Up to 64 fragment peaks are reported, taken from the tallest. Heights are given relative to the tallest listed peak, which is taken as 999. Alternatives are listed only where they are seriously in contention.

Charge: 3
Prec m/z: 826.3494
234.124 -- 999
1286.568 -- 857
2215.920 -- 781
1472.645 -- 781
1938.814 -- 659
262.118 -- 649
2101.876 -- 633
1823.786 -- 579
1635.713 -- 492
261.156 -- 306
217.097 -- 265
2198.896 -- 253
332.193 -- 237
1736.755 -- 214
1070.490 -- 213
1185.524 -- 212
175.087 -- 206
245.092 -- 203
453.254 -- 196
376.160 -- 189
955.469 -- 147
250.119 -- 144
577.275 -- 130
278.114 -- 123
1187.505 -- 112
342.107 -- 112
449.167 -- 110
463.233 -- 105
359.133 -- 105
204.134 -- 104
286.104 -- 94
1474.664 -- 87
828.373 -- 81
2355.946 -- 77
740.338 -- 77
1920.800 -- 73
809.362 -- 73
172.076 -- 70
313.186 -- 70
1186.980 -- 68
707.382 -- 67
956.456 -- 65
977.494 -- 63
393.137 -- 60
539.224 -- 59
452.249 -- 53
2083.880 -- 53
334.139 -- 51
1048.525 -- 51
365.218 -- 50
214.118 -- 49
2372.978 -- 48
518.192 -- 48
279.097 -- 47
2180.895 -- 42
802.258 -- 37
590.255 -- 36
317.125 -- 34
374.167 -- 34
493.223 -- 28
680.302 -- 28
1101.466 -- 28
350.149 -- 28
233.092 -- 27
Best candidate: NFNYDSTYWTDDKSYNMAGGK [99%]
Molecular formula: C109H149N27O38S
Calculated monoisotopic mass: 2476.0278 Da
Share of listed intensity explained: 78%
Bond coverage: 17 of 20
Protein match: Uncharacterized protein (NEMVEDRAFT_v1g239775, A7RPG7)
Taxon: Nematostella vectensis
Precursor neutral mass: 2476.026 Da
Residues the ladder does not order: N1-F2, K13-S14, G20-K21
Explained peaks:
y2	204.134
y3	261.156
y4	332.193
y5	463.233
y6	577.275
y7	740.338
y9	955.469
y10	1070.490
y11	1185.524
y12	1286.568
y13	1472.645
y14	1635.713
y15	1736.755
y16	1823.786
y17	1938.814
y18	2101.876
y19	2215.920
b2	262.118
b3	376.160
b4	539.224
y8-H2O	809.362
y17-H2O	1920.800
y18-H2O	2083.880
b2-NH3	245.092
b3-NH3	359.133
a2	234.124
int(NY-CO)	250.119
int(NY)	278.114
int(YD)	279.097
int(NMA)	317.125
int(YW)	350.149
int(NYD)	393.137

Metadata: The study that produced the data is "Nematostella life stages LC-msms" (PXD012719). The sample was obtained from Nematostella vectensis. Proteins were proteolysed with trypsin. Spectra were acquired on Q Exactive. The peak lists were processed by MaxQuant, which moves fragments of known charge to their 1+ m/z.